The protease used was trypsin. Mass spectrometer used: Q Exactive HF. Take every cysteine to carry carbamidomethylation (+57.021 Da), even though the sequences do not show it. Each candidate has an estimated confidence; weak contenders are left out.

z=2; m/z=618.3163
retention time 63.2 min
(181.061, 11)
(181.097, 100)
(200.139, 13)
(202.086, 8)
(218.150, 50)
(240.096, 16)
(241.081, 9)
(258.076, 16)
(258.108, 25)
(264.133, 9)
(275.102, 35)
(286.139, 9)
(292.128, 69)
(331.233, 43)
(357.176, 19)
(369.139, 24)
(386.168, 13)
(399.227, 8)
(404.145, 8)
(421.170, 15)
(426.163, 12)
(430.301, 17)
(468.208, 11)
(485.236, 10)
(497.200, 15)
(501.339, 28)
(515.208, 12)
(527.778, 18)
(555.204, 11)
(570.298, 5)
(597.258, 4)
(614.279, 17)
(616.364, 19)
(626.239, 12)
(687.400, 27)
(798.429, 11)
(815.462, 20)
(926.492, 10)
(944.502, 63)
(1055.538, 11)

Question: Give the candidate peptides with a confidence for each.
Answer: YQEQADAVIAK (confidence 99%)

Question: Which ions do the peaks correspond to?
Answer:
mz,ion
292.128,b2
944.502,y9
218.150,y2
331.233,y3
275.102,b2-NH3
501.339,y5
687.400,y7
258.108,internal-QE
815.462,y8
357.176,internal-ADAV
616.364,y6
527.778,y10-H2O^2
430.301,y4
240.096,internal-QE-H2O
421.170,b3
386.168,internal-QEQ
200.139,y2-H2O
1055.538,y10-NH3
798.429,y8-NH3
926.492,y9-H2O
264.133,a2
286.139,internal-DAV
399.227,y8-H2O^2
404.145,b3-NH3